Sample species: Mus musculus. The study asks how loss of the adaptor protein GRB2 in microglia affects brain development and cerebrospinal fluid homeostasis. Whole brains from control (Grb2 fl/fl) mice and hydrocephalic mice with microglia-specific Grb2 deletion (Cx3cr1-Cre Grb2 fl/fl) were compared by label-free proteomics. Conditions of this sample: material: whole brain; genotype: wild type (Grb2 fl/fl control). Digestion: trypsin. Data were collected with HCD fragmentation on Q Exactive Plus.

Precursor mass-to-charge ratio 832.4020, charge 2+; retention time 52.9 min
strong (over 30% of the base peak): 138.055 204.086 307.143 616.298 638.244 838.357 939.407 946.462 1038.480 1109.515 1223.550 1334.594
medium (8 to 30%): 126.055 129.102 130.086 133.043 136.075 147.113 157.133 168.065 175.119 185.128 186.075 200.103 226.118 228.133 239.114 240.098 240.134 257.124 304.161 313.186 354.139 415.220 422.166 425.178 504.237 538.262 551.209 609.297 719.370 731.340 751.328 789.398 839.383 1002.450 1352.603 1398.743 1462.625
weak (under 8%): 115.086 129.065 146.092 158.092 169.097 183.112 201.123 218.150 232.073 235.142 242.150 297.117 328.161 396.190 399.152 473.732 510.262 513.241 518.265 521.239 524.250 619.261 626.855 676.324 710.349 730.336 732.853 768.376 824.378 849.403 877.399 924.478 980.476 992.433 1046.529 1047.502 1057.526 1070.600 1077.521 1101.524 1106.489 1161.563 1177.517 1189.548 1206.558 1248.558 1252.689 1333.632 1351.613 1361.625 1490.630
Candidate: LAQQNAVTSLSEDC[Carbamidomethyl]K (prob. 0.99)
Modified residues: carbamidomethylation on C14
Elemental formula: C67H114N20O27S
Monoisotopic mass: 1662.7883 Da
Intensity explained: 46%
Bond coverage: 13 of 14
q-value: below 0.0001
Protein: Protein-tyrosine kinase 2-beta (Ptk2b, Q9QVP9)
Protein's organism: Mus musculus
Observed mass: 1662.789 Da
Explained peaks: {"147.113": "y_1", "307.143": "y_2", "422.166": "y_3", "551.209": "y_4", "638.244": "y_5", "751.328": "y_6", "838.357": "y_7", "939.407": "y_8", "1038.480": "y_9", "1109.515": "y_10", "1223.550": "y_11", "1351.613": "y_12", "185.128": "b_2", "313.186": "b_3", "129.102": "y_1-H2O", "130.086": "y_1-NH3", "1334.594": "y_12-NH3", "731.340": "y_13-H2O^2", "538.262": "b_5-NH3", "609.297": "b_6-NH3", "157.133": "a_2", "183.112": "internal VT-H2O", "200.103": "internal AQ", "201.123": "internal VT", "257.124": "internal QQ", "328.161": "internal AQQ", "133.043": "imm. C(cam)"}
Apparently also in the isolation window: GTVC[Carbamidomethyl]AANDFNPDADAK, 2+, precursor 833.36. Ions: y_2 218.150, y_7 730.336, y_8 877.399, y_9 992.433, y_11 1177.517